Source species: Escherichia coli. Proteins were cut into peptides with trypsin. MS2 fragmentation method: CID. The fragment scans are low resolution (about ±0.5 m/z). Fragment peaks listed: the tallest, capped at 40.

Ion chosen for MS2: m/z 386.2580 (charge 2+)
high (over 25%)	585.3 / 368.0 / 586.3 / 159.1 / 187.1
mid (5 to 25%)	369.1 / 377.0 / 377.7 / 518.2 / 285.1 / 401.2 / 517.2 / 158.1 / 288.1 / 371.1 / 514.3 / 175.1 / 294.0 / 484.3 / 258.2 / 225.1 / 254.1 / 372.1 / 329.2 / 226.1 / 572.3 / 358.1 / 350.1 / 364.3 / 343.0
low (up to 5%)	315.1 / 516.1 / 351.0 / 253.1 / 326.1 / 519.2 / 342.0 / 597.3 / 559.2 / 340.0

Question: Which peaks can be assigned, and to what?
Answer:
175.1,y(1) +R
288.1,y(2) +L
401.2,y(3) +I
514.3,y(4) +L
258.2,b(3) +GIS
371.1,b(4) +L
484.3,b(5) +I
597.3,b(6) +L
158.1,y(1)-NH3

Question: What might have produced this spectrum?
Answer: GISLILR [95%]

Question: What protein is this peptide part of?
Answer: Uncharacterized protein (ECs_5721, A0A2Z5XKP0), residues 38 to 44.

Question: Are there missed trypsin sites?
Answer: Missed sites: 0.

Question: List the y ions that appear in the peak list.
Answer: y1, y2, y3 and y4.

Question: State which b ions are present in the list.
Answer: b3, b4, b5 and b6.